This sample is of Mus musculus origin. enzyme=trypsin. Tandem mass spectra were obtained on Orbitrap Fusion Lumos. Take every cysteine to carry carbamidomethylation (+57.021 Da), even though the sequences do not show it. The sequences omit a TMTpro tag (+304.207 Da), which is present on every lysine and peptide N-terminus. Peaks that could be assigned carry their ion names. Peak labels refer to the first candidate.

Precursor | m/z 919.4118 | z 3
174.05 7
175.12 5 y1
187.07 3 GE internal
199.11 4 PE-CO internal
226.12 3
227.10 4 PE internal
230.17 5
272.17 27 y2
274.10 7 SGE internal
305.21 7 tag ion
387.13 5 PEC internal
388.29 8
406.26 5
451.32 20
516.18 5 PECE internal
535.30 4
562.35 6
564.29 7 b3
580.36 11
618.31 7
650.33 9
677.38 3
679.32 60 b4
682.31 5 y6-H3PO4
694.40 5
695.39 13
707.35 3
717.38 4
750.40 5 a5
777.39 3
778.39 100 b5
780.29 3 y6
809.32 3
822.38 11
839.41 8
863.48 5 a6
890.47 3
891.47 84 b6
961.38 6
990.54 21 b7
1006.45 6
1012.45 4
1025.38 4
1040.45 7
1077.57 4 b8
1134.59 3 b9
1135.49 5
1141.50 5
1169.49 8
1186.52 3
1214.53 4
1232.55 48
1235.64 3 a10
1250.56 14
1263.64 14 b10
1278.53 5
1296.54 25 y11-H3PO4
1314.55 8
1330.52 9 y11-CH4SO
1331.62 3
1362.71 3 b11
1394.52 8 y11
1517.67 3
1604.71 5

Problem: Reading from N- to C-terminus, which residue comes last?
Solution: Arginine, R.

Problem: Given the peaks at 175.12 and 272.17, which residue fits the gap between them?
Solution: Gap 97.05: proline (P), residue mass 97.05.

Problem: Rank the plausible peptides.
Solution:
* GSDDVLVSGEVPECEVGHM[Oxidation]S[Phospho]PR, 99%

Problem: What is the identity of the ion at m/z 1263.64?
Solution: Peak at m/z 1263.64, assigned b10: the first 10 residues (GSDDVLVSGE), charge 1+.

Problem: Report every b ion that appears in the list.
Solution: b3, b4, b5, b6, b7, b8, b9, b10 and b11.

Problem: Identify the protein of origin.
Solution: Biorientation of chromosomes in cell division protein 1-like 1 (Bod1l, E9Q6J5), residues 1982 to 2003.

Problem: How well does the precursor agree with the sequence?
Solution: The error is -0.7 ppm relative to the theoretical m/z of 919.4124.